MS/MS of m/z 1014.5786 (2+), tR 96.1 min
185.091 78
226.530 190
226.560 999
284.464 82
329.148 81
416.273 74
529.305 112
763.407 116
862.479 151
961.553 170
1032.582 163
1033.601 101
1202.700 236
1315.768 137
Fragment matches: internal SP = 185.091, y5 = 529.305, y7 = 763.407, y8 = 862.479, y9 = 961.553, y10 = 1032.582, y12 = 1202.700, y13 = 1315.768
Best hit: VIATAQELGIAVVAYSPLGR, probability 90%
Mods: none; Molecular formula: C92H154N24O27; Precursor error: +0.6 ppm; Matched intensity: 43%; Bond coverage: 7 of 19; Residues the ladder does not order: V1-E7, G9-I10, A14-Y15, S16-R20

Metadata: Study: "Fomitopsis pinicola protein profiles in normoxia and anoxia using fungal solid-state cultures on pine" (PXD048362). Organism: Fomitopsis pinicola. Proteins run briefly into SDS-PAGE, excised as a single band, trypsin digested; peptides analysed by LC-MS/MS on an Orbitrap (Q-Exactive HF / Exploris 480). Proteolysis was carried out with trypsin. MS instrument: Orbitrap Exploris 480.